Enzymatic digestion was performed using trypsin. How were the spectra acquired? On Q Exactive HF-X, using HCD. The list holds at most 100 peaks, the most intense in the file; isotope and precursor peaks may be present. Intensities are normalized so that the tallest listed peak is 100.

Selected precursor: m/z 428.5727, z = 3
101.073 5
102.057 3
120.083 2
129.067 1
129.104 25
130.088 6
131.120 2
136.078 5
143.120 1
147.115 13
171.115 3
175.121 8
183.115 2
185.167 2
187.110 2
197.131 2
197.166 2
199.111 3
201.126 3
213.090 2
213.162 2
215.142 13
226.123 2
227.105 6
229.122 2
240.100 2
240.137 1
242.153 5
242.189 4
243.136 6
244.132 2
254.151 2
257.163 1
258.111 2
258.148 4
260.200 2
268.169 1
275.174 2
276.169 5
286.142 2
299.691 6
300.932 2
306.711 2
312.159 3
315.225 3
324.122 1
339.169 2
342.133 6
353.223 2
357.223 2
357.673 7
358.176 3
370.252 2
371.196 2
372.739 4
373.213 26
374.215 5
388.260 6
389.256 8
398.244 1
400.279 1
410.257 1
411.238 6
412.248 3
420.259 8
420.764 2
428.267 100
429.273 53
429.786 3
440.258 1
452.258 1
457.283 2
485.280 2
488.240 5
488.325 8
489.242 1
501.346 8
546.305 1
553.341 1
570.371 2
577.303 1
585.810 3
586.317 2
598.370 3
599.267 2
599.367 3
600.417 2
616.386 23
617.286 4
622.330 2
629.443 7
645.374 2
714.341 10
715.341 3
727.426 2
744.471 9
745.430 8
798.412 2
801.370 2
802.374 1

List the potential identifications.
IKIQSPEDPEK
Conf.: confident, 99%

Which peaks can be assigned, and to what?
147.115 y1, 373.213 y3, 187.110 y3(2+), 488.240 y4, 617.286 y5, 714.341 y6, 357.673 y6(2+), 801.370 y7, 585.810 y10(2+), 242.189 b2, 570.371 b5, 129.104 y1-18, 130.088 y1-17, 258.148 y2-18, 553.341 b5-17, 324.122 internal PED-18, 342.133 internal PED, 457.283 internal KIQS, 101.073 Imm-Q, 102.057 Imm-E, 358.176 y6(2+) 13C, 374.215 y3 13C, 489.242 y4 13C, 586.317 y10(2+) 13C, 715.341 y6 13C, 802.374 y7 13C